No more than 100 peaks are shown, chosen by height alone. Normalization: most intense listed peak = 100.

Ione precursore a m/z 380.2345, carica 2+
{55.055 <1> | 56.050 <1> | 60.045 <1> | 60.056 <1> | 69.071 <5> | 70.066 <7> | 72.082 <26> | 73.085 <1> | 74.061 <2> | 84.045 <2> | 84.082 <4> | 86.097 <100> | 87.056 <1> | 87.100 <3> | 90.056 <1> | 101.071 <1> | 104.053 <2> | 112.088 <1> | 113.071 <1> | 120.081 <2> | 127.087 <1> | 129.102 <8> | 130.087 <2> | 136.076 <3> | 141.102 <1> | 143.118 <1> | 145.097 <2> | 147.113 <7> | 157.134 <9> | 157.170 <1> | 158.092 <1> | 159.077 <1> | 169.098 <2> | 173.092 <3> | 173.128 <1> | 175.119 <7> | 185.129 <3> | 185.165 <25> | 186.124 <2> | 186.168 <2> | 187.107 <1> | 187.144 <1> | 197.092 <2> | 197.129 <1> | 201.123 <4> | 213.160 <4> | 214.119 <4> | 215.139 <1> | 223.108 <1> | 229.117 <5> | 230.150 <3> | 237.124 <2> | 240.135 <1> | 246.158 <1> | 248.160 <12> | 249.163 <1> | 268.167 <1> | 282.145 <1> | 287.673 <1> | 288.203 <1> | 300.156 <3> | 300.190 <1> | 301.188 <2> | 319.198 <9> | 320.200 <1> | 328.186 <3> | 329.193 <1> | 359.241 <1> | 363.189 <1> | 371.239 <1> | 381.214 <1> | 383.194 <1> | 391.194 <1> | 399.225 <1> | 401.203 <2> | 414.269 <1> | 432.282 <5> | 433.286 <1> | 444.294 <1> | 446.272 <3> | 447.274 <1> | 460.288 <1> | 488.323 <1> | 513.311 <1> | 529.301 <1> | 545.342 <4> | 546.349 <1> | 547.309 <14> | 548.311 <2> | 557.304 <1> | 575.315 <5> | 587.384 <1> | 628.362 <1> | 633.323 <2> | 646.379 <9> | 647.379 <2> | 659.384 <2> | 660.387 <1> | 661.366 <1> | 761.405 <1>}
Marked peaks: 147.113 y1, 248.160 y2, 319.198 y3, 432.282 y4, 547.309 y5, 646.379 y6, 213.160 b2, 328.186 b3, 129.102 y1-H2O, 130.087 y1-NH3, 230.150 y2-H2O, 301.188 y3-H2O, 414.269 y4-H2O, 529.301 y5-H2O, 628.362 y6-H2O, 185.165 a2, 300.190 a3, 145.097 AT-CO internal, 157.134 IA-CO internal, 173.092 AT internal, 185.129 IA internal, 201.123 DI-CO internal, 229.117 DI internal, 300.156 DIA internal, 399.225 VDIA internal, 401.203 DIAT internal, 72.082 imm. V, 74.061 imm. T, 84.082 imm. K-NH3, 86.097 imm. L/I, 73.085 imm. V 13C, 87.100 imm. L/I 13C, 186.168 a2 13C, 249.163 y2 13C, 320.200 y3 13C, 329.193 b3 13C, 433.286 y4 13C, 548.311 y5 13C, 647.379 y6 13C
Peptide call: IVDIATK (0.99)
Mods: none | Formula: C34H62N8O11 | Calculated monoisotopic mass: 758.4538 Da | Precursor error: +0.8 ppm | Matched intensity: 77% | Protein: Putative K(+)-stimulated pyrophosphate-energized sodium pump (hppA, Q93NB7) | Residues: 151-157 | Taxon: Myxococcus xanthus

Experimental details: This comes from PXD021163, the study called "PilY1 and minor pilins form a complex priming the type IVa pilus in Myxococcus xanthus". Source species: Myxococcus xanthus DK 1622. Sample details: strain: DK1622 derivative. enzyme=trypsin. Instrument for these spectra: Q Exactive.